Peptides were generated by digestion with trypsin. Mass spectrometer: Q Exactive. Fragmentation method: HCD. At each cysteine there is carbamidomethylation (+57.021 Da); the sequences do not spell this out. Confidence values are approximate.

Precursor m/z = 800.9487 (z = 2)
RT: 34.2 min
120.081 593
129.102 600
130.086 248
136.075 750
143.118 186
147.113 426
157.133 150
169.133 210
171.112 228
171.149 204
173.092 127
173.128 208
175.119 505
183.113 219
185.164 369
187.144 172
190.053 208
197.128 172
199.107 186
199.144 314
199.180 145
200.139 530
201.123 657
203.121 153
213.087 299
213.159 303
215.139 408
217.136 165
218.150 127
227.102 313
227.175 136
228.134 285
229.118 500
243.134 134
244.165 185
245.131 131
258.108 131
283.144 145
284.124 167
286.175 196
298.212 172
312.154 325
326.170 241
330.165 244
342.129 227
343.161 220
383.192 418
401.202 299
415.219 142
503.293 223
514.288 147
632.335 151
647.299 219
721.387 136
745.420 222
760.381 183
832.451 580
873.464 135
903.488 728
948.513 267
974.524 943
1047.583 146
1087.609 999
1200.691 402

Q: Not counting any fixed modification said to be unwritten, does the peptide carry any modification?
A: Modifications to report: none.

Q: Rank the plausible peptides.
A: VETAILAASLETINR (secure)

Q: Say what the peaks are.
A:
175.119 → y1
503.293 → y4
632.335 → y5
745.420 → y6
832.451 → y7
903.488 → y8
974.524 → y9
1087.609 → y10
1200.691 → y11
229.118 → b2
330.165 → b3
401.202 → b4
514.288 → b5
312.154 → b3-18
383.192 → b4-18
201.123 → a2
286.175 → TAI internal
298.212 → AIL internal
415.219 → ETAI internal

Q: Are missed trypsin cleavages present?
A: No missed sites.

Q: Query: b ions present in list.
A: b2, b3, b4 and b5.

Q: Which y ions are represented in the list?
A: y1, y4, y5, y6, y7, y8, y9, y10 and y11.